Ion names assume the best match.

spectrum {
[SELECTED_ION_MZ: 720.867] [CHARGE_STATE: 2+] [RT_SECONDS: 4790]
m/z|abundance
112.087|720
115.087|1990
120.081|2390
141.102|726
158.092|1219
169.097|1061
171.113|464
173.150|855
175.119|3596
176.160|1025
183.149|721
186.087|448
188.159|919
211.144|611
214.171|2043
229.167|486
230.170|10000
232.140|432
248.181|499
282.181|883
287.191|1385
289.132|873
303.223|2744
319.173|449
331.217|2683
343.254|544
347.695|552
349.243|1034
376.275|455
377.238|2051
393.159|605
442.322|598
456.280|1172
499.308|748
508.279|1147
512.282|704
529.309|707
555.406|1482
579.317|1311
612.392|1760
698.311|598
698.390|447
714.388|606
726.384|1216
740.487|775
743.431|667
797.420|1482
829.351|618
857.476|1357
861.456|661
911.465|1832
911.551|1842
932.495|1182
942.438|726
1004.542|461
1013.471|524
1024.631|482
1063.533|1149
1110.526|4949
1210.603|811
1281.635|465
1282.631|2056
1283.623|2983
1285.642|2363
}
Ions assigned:
175.119 y1 +R
698.311 y5
829.351 y6 +M
942.438 y7 +L
1013.471 y8 +A
1110.526 y9 +P
331.217 b1 +[TMT6plex]-T
499.308 b3 +PA
612.392 b4 +L
743.431 b5 +M
857.476 b6 +N
1004.542 b7 +F
158.092 y1-NH3
289.132 y2-NH3
303.223 a1
282.181 int(PAL)
393.159 int(MNF)
112.087 Imm-R-NH3
120.081 Imm-F
230.170 cleaved tag
Best candidate: [TMT6plex]-TPALMNFMMR
How sure: firm, 99%
Modifications: a TMT 6/10/11-plex tag on the N-terminus
Chemical formula: C60[13C]4H106N15[15N]O15S3
Bond coverage: 8 of 9
Neutral mass: 1439.719 Da
Probably co-isolated: [TMT6plex]-FMAFANPLSGR [z=2] - y2 232.140, y3 319.173, b2 508.279, y5 529.309, b3 579.317, y7 714.388, b4 726.384, b5 797.420, y8 861.456, b6 911.465, y9 932.495, y10 1063.533

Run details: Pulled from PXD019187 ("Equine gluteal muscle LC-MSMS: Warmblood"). Origin (species): Equus caballus. Protein digestion was performed with trypsin. The instrument in this experiment was Q Exactive HF.